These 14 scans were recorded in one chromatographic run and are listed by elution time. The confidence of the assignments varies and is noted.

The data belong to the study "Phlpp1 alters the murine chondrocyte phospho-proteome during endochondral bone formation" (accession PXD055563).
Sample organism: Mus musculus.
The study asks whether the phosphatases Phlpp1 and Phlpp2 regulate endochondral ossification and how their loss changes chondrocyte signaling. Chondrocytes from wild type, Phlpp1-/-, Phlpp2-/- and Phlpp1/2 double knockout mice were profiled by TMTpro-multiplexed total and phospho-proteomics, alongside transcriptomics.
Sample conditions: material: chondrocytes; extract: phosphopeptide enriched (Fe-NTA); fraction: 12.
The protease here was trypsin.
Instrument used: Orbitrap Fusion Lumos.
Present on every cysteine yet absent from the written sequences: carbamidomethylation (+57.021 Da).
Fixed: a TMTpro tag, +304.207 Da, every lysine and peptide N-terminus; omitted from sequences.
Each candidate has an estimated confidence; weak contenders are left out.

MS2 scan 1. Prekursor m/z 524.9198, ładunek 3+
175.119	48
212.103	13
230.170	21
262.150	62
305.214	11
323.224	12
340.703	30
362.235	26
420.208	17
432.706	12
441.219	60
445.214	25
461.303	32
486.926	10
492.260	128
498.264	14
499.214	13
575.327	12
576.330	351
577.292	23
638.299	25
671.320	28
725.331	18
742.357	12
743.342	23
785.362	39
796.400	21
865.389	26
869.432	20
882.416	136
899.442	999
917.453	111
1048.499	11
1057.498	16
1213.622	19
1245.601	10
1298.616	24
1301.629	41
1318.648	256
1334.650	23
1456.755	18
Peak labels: 175.12 is y1 +R | 262.15 is y2 +S | 499.21 is y8++ | 362.24 is b1 +G | 461.30 is b2 +V | 576.33 is b3 +D | 445.21 is y4-H3PO4 | 899.44 is y8-H3PO4 | 1213.62 is b9-H3PO4 | 492.26 is p-H3PO4+++ | 212.10 is int(PN) | 305.21 is tag ion
Peptide call: GVDPNSRNS(ph)SR
Confidence: 75%
Other candidates: GVDPNS(ph)RNSSR (confidence 20%)
Too few site-determining ions to place the modification firmly.
Precursor neutral mass: 1571.738 Da

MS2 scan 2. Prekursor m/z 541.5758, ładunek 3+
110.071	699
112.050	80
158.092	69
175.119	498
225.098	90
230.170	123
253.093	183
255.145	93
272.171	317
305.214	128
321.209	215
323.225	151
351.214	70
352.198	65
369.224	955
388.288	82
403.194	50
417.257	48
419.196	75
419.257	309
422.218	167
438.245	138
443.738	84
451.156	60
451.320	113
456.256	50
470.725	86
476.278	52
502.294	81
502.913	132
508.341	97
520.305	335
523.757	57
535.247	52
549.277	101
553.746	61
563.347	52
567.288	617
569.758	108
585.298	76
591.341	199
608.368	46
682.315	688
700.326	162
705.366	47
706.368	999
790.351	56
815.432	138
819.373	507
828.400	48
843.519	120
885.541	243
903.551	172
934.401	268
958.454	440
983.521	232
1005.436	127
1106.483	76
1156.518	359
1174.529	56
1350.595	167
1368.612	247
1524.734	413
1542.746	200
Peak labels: 175.12 is y1 +R | 272.17 is y2 +P | 369.22 is y3 +P | 419.26 is b1 +N | 520.31 is b2 +T | 591.34 is b3 +A | 706.37 is b4 +D | 422.22 is b5++ +H | 958.45 is b6 +D | 158.09 is y1-NH3 | 255.15 is y2-NH3 | 351.21 is y3-H2O | 352.20 is y3-NH3 | 438.25 is y4-H3PO4 | 567.29 is y5-H3PO4 | 682.32 is y6-H3PO4 | 819.37 is y7-H3PO4 | 934.40 is y8-H3PO4 | 1005.44 is y9-H3PO4 | 1106.48 is y10-H3PO4 | 553.75 is y10-H3PO4++ | 502.29 is b2-H2O | 470.73 is b6-H2O++ | 535.25 is b7-H2O++ | 1156.52 is b8-H3PO4 | 563.35 is a3 | 225.10 is int(DH-CO) | 253.09 is int(DH) | 110.07 is imm(H) | 305.21 is tag ion
Peptide call: NTADHDES(ph)PPR
Confidence: 99%
Precursor neutral mass: 1621.706 Da
Order taken from the database: E7-S8

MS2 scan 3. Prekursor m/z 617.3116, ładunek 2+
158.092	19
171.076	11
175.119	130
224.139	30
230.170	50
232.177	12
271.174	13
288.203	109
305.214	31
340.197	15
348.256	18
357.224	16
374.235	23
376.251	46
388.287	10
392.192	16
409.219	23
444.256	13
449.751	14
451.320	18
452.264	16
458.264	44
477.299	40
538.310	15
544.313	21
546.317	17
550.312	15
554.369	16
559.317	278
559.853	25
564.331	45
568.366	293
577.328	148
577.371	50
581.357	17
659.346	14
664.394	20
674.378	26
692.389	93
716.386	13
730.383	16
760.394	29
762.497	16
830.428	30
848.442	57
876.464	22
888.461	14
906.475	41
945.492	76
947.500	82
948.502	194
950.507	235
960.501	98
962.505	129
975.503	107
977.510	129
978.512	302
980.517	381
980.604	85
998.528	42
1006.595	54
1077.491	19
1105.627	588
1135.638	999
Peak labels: 175.12 is y1 +R | 288.20 is y2 +I | 376.25 is b1 +A | 477.30 is b2 +T | 564.33 is b3 +S | 692.39 is b4 +Q | 158.09 is y1-NH3 | 271.17 is y2-NH3 | 357.22 is y3-H3PO4 | 444.26 is y4-H3PO4 | 659.35 is y6-H3PO4 | 760.39 is y7-H3PO4 | 546.32 is b3-H2O | 674.38 is b4-H2O | 848.44 is b6-H3PO4 | 348.26 is a1 | 664.39 is a4 | 305.21 is tag ion
Peptide call: ATSQSS(ph)IR
Confidence: 80%
Other candidates: ATSQS(ph)SIR (confidence 10%)
Too few site-determining ions to place the modification firmly.
Precursor neutral mass: 1232.609 Da

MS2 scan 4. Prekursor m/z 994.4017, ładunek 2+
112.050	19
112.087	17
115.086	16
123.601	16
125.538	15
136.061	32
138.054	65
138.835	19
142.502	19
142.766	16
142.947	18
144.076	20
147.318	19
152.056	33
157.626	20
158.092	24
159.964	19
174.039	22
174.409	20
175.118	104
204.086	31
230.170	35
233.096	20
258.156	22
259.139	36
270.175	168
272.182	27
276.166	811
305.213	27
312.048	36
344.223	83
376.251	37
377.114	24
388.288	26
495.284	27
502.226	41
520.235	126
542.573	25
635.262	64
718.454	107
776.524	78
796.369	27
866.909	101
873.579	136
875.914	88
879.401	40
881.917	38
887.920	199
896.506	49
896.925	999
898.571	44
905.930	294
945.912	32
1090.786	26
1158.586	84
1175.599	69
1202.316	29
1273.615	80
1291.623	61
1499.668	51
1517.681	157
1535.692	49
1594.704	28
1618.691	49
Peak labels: 175.12 is y1 +R | 276.17 is y2 +T | 520.24 is y4 +ED | 635.26 is y5 +D | 376.25 is b1 +A | 718.45 is b4 +SVR | 158.09 is y1-NH3 | 258.16 is y2-H2O | 259.14 is y2-NH3 | 502.23 is y4-H2O | 112.09 is imm(R-NH3) | 305.21 is tag ion
Peptide call: ASVRGS(ph)S(ph)EDDEDTR
Confidence: 80%
Other candidates: none of these (confidence 20%)
Precursor neutral mass: 1986.789 Da

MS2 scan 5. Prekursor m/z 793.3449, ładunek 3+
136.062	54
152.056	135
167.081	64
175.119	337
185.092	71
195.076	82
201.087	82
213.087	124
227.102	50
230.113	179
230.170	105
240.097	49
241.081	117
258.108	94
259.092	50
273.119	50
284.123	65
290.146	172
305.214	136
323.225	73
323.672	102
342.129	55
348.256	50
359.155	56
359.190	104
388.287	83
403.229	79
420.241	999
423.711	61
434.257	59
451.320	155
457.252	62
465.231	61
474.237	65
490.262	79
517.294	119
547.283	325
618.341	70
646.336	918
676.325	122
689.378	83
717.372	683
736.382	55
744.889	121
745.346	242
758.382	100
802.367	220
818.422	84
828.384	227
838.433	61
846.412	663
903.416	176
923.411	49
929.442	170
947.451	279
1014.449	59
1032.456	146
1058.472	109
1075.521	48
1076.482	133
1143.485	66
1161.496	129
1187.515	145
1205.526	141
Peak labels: 175.12 is y1 +R | 290.15 is y2 +D | 403.23 is y3 +I | 490.26 is y4 +S | 547.28 is y5 +G | 676.33 is y6 +E | 420.24 is b1 +D | 517.29 is b2 +P | 646.34 is b3 +E | 717.37 is b4 +A | 846.41 is b5 +E | 1075.52 is b7 +TQ | 273.12 is y2-NH3 | 745.35 is y7-H3PO4 | 1076.48 is y10-H3PO4 | 1205.53 is y11-H3PO4 | 618.34 is a3 | 689.38 is a4 | 818.42 is a5 | 201.09 is int(EA) | 227.10 is int(PE) | 230.11 is int(TQ) | 240.10 is int(QE-H2O) | 241.08 is int(EE-H2O) | 258.11 is int(QE) | 259.09 is int(EE) | 359.16 is int(ETQ) | 305.21 is tag ion
Peptide call: DPEAETQEETTS(ph)EGSIDR
Confidence: 90%
Precursor neutral mass: 2377.013 Da
Order taken from the database: T6-Q7, E8-S12

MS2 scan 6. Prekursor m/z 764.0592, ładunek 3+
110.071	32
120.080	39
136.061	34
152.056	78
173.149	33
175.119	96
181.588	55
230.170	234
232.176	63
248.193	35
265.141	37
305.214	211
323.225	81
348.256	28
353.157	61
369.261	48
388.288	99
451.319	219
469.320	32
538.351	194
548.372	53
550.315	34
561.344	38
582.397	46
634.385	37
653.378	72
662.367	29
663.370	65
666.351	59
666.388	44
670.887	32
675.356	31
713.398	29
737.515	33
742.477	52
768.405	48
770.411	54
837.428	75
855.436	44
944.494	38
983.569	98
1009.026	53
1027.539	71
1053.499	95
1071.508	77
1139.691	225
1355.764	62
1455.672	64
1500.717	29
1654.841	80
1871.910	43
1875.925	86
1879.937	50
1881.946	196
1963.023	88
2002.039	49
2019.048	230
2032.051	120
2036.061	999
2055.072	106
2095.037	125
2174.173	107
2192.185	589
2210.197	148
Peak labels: 451.32 is y1 +K | 538.35 is y2 +S | 653.38 is y3 +D | 768.41 is y4 +D | 737.52 is b1 +K | 369.26 is b1++ | 469.32 is b3++ +SL | 1139.69 is b5 +SD | 1355.76 is b7 +SE | 837.43 is y5-H3PO4 | 1053.50 is y7-H3PO4 | 1455.67 is y11-H3PO4 | 561.34 is b5-H2O++ | 770.41 is b9-H3PO4++ | 1654.84 is b10-H3PO4 | 305.21 is tag ion
Peptide call: KSLSDSES(ph)DDSK
Confidence: 50%
Other candidates: KSLSDS(ph)ESDDSK (confidence 25%); KSLS(ph)DSESDDSK (confidence 20%)
Too few site-determining ions to place the modification firmly.
Precursor neutral mass: 2289.156 Da

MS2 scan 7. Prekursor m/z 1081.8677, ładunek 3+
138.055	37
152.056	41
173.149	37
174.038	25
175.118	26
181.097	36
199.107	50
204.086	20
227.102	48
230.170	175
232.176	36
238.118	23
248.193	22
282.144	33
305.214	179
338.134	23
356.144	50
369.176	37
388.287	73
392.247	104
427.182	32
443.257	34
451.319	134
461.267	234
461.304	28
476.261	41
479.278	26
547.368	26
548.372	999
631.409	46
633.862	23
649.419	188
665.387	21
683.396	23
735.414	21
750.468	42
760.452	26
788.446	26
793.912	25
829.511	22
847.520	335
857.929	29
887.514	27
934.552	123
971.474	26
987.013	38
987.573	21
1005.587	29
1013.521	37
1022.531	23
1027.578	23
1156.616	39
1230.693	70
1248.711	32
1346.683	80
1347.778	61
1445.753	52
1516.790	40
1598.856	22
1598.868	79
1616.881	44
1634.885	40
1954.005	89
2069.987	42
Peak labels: 451.32 is y1 +K | 548.37 is y2 +P | 649.42 is y3 +T | 750.47 is y4 +T | 847.52 is y5 +P | 934.55 is y6 +S | 1005.59 is y7 +A | 392.25 is b1 +S | 1346.68 is b6 | 1445.75 is b7 +V | 1516.79 is b8 +A | 631.41 is y3-H2O | 829.51 is y5-H2O | 987.57 is y7-H2O | 461.27 is b2-H3PO4 | 1248.71 is b6-H3PO4 | 1347.78 is b7-H3PO4 | 857.93 is b10-H3PO4++ | 2069.99 is b13-H3PO4 | 181.10 is int(PT-H2O) | 199.11 is int(PT) | 227.10 is int(EP) | 338.13 is int(EPE-H2O) | 356.14 is int(EPE) | 427.18 is int(PEEA) | 788.45 is int(PKEE) | 887.51 is int(PKEEV) | 305.21 is tag ion
Peptide call: SS(ph)PKEEVAS(ph)EPEEAASPTTPK
Confidence: 98%
Precursor neutral mass: 3242.581 Da
Order taken from the database: S2-E6, S9-A14

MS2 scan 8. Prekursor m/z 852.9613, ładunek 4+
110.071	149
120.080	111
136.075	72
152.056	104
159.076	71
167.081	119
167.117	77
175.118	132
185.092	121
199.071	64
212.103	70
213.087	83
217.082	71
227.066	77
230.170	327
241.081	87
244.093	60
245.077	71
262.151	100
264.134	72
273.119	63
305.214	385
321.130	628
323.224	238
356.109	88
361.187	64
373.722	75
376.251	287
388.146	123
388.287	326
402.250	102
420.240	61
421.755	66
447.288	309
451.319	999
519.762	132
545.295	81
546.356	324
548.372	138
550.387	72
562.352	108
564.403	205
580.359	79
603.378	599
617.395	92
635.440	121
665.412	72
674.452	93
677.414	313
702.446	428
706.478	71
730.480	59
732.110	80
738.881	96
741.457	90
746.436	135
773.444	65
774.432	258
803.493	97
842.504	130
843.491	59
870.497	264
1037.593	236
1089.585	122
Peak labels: 451.32 is y1 +K | 580.36 is y2 +E | 677.41 is y3 +P | 519.76 is y6++ +PPS(ph) | 376.25 is b1 +A | 447.29 is b2 +A | 546.36 is b3 +V | 603.38 is b4 +G | 702.45 is b5 +V | 803.49 is b6 +T | 1089.59 is b9 +GND | 562.35 is y2-H2O | 746.44 is y4-H3PO4 | 373.72 is y4-H3PO4++ | 843.49 is y5-H3PO4 | 1037.59 is y7-H3PO4 | 842.50 is b7-H2O | 674.45 is a5 | 159.08 is int(TG) | 212.10 is int(PN) | 273.12 is int(TGN) | 388.15 is int(TGND) | 741.46 is int(PPNK) | 773.44 is int(PNKE) | 870.50 is int(PPNKE) | 305.21 is tag ion
Peptide call: AAVGVTGNDITTPPNKEPPPS(ph)PEK
Confidence: 99%
Precursor neutral mass: 3407.816 Da
Order taken from the database: G7-D9, I10-P18, P19-S21

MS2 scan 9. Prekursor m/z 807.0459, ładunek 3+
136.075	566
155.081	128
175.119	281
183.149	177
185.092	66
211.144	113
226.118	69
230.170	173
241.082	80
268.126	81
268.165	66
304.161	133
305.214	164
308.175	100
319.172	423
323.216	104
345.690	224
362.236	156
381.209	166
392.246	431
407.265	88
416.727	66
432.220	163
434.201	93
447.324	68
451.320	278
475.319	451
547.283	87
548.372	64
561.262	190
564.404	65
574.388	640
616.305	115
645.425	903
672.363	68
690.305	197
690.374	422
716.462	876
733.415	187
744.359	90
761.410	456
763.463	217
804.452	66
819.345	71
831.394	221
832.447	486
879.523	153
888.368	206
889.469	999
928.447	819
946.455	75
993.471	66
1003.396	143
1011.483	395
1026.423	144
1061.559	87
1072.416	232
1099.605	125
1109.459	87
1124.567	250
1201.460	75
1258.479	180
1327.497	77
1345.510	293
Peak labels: 175.12 is y1 +R | 319.17 is y3 +GS | 434.20 is y4 +D | 547.28 is y5 +L | 1026.42 is y9 | 392.25 is b1 +S | 690.37 is b5 | 761.41 is b6 +A | 832.45 is b7 +A | 889.47 is b8 +G | 1099.61 is b10 +PL | 616.31 is y6-H3PO4 | 744.36 is y7-H3PO4 | 831.39 is y8-H3PO4 | 928.45 is y9-H3PO4 | 1109.46 is y10-H3PO4 | 672.36 is b5-H2O | 733.42 is a6 | 804.45 is a7 | 226.12 is int(AGP) | 268.17 is int(GPL) | 305.21 is tag ion
Peptide call: SPSGGAAGPLLT(ph)PSQS(ph)LDGSR
Confidence: 95%
Precursor neutral mass: 2418.116 Da
Order taken from the database: P2-G5, P9-L10, L11-T12, P13-S16, G19-S20

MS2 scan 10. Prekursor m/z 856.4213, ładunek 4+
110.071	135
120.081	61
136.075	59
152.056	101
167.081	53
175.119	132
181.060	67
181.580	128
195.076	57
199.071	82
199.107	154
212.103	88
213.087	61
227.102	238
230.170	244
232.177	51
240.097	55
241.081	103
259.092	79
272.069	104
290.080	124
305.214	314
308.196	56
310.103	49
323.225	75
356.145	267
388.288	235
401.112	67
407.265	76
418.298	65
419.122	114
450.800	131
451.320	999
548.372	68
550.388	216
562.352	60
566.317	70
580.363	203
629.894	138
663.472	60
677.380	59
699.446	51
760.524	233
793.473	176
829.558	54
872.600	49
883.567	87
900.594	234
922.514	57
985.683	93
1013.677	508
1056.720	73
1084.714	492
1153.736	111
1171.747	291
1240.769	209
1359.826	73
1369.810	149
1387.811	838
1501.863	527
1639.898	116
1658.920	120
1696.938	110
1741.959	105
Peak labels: 451.32 is y1 +K | 580.36 is y2 +E | 793.47 is y4 +VN | 922.51 is y5 +E | 323.23 is b3++ +RLA | 829.56 is b5 +AL | 900.59 is b6 +A | 450.80 is b6++ | 1013.68 is b7 +L | 1084.71 is b8 +A | 1171.75 is b9 +S | 629.89 is b10++ +S | 1387.81 is b11 +E | 1501.86 is b12 +N | 562.35 is y2-H2O | 677.38 is y3-NH3 | 699.45 is b4-NH3 | 883.57 is b6-NH3 | 1153.74 is b9-H2O | 1240.77 is b10-H2O | 1369.81 is b11-H2O | 872.60 is a6 | 985.68 is a7 | 1056.72 is a8 | 1359.83 is a11 | 199.11 is int(PE-CO) | 227.10 is int(PE) | 241.08 is int(EE-H2O) | 259.09 is int(EE) | 272.07 is int(EC-H2O) | 290.08 is int(EC) | 356.15 is int(PEE) | 401.11 is int(EEC-H2O) | 419.12 is int(EEC) | 305.21 is tag ion
Peptide call: RLAALALASSENSST(ph)PEECEEVNEK
Confidence: 55%
Other candidates: RLAALALASSENSS(ph)TPEECEEVNEK (confidence 30%); RLAALALASSENS(ph)STPEECEEVNEK (confidence 15%)
Too few site-determining ions to place the modification firmly.
Precursor neutral mass: 3421.656 Da

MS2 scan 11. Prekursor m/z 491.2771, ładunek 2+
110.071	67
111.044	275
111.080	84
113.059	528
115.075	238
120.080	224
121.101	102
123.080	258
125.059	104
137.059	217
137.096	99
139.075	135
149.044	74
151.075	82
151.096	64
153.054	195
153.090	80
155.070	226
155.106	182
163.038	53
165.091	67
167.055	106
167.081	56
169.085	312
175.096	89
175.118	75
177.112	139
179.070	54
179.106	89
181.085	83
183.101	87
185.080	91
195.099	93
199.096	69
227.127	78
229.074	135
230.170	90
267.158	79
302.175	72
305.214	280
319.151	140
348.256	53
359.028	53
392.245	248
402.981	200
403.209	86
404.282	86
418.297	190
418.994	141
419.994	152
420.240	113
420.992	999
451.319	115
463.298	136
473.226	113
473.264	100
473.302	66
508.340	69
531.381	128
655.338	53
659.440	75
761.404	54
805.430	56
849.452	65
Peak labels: 175.12 is y1 +R | 404.28 is b1 +V | 305.21 is tag ion
Peptide call: VAGAM(ox)GR
Confidence: 85%
Other candidates: none of these (confidence 15%)
Precursor neutral mass: 980.540 Da
Order taken from the database: A2-G6

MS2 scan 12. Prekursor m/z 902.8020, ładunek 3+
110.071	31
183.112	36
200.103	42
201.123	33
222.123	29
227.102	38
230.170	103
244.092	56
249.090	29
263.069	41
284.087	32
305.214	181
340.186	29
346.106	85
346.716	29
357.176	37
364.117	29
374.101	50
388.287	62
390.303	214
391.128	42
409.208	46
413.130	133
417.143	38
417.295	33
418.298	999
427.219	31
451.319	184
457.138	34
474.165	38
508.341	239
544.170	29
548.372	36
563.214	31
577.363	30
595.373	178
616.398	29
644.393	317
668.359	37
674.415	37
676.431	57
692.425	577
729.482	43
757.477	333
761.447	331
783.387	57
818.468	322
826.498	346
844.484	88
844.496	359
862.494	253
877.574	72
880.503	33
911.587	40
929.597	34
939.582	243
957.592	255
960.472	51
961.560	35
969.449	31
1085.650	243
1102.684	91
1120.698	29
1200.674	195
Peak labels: 451.32 is y1 +K | 508.34 is y2 +G | 595.37 is y3 +S | 692.43 is y4 +P | 346.72 is y4++ | 960.47 is y6 +TS(ph) | 418.30 is b1 +I | 644.39 is b3 +PE | 757.48 is b4 +I | 957.59 is b6 +SI | 1085.65 is b7 +Q | 1200.67 is b8 +D | 577.36 is y3-H2O | 674.42 is y4-H2O | 761.45 is y5-H3PO4 | 862.49 is y6-H3PO4 | 961.56 is y7-H3PO4 | 826.50 is b5-H2O | 939.58 is b6-H2O | 390.30 is a1 | 616.40 is a3 | 729.48 is a4 | 929.60 is a6 | 183.11 is int(IS-H2O) | 200.10 is int(AQ) | 201.12 is int(IS) | 227.10 is int(PE) | 244.09 is int(QD) | 249.09 is int(M(ox)T) | 263.07 is int(DM(ox)) | 340.19 is int(PEI) | 346.11 is int(DM(ox)T-H2O) | 357.18 is int(IQD) | 364.12 is int(DM(ox)T) | 391.13 is int(QDM(ox)) | 427.22 is int(PEIS) | 668.36 is int(PEISIQ) | 305.21 is tag ion
Peptide call: IPEISIQDM(ox)TAQVTS(ph)PSGK
Confidence: 98%
Precursor neutral mass: 2705.384 Da
Order taken from the database: P2-E3, S5-I6, M9-V13, T14-S15

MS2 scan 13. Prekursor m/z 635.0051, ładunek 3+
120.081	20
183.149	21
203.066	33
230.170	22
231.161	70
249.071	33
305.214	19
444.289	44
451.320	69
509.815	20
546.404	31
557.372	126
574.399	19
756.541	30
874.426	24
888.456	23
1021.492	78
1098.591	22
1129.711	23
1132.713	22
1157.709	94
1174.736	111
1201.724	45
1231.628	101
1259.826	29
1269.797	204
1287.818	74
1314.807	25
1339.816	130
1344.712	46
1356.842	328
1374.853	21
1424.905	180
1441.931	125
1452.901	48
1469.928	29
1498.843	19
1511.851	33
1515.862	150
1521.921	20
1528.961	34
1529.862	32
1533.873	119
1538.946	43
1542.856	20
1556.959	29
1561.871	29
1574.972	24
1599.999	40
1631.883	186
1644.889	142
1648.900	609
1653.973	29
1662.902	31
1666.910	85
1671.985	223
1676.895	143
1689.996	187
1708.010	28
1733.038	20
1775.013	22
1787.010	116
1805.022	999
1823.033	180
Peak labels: 249.07 is y2 +DD | 231.16 is b1++ +R | 574.40 is b2 +L | 1174.74 is b7 | 1287.82 is b8 +L | 1374.85 is b9 +S | 874.43 is y8-H3PO4 | 1021.49 is y9-H3PO4 | 1231.63 is y11-H3PO4 | 1344.71 is y12-H3PO4 | 557.37 is b2-NH3 | 1157.71 is b7-NH3 | 1356.84 is b9-H2O | 1469.93 is b10-H2O | 1556.96 is b11-H3PO4 | 1671.99 is b12-H3PO4 | 546.40 is a2 | 1259.83 is a8 | 120.08 is imm(F) | 305.21 is tag ion
Peptide call: RLPIFSRLSIS(ph)DD
Confidence: 55%
Other candidates: RLPIFSRLS(ph)ISDD (confidence 45%)
Too few site-determining ions to place the modification firmly.
Precursor neutral mass: 1901.993 Da

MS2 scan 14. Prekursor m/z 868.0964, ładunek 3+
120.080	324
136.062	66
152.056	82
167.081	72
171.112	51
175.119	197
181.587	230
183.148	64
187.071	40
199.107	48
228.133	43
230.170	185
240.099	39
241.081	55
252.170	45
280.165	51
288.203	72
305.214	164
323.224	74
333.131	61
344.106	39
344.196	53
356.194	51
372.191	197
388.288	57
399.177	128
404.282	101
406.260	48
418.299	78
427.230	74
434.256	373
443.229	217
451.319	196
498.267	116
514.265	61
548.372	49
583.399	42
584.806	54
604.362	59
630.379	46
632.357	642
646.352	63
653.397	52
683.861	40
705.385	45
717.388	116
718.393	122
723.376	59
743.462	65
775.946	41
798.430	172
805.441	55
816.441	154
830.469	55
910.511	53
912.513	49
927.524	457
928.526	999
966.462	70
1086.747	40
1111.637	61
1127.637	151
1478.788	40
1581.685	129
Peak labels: 175.12 is y1 +R | 288.20 is y2 +L | 646.35 is y5 +TQE | 717.39 is y6 +A | 830.47 is y7 +I | 927.52 is y8 +P | 1127.64 is y10 +SL | 434.26 is b1 +E | 632.36 is b3 +PT | 798.43 is b5-H3PO4 | 406.26 is a1 | 604.36 is a3 | 305.21 is tag ion
Peptide call: EPTPS(ph)IAS(ph)DISLPIATQELR
Confidence: 80%
Other candidates: EPTPSIAS(ph)DIS(ph)LPIATQELR (confidence 20%)
Too few site-determining ions to place the modification firmly.
Precursor neutral mass: 2601.267 Da